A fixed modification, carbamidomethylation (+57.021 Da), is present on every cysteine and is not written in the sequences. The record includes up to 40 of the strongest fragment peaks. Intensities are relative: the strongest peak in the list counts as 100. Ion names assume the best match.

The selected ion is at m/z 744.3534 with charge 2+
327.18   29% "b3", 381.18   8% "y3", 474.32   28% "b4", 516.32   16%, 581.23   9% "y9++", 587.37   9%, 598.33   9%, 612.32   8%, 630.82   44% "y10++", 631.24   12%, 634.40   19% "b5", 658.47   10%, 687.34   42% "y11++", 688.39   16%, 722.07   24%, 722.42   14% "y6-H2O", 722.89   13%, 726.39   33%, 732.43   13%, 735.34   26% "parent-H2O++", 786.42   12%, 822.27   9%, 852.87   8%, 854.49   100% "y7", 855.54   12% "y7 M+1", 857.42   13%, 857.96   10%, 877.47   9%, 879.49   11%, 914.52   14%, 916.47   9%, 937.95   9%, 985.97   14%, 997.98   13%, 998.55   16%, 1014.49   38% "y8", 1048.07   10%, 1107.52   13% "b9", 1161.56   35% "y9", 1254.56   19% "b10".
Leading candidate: (+43.01)-AIVFCNPFDFSK
Certainty: 0.90
Chemical formula: C69H98N16O19S
Calculated mass: 1486.6915 Da
Intensity explained: 58%
Cleavages seen: 7 of 11
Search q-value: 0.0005

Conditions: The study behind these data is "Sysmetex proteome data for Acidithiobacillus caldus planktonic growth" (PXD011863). Sample organism: Acidithiobacillus caldus. Cells pelleted, proteins acetone-precipitated, urea/thiourea dissolved, reduced, alkylated, digested with LysC and trypsin, STAGE-tip cleanup; nanoUPLC HSS T3 C18, 180 min gradient, LTQ Orbitrap Elite positive mode, CID ion-trap MS/MS. Experimental condition: material: planktonic cells. Proteins were digested with trypsin. MS instrument: LTQ Orbitrap Elite. Fragment m/z values are accurate only to about 0.5.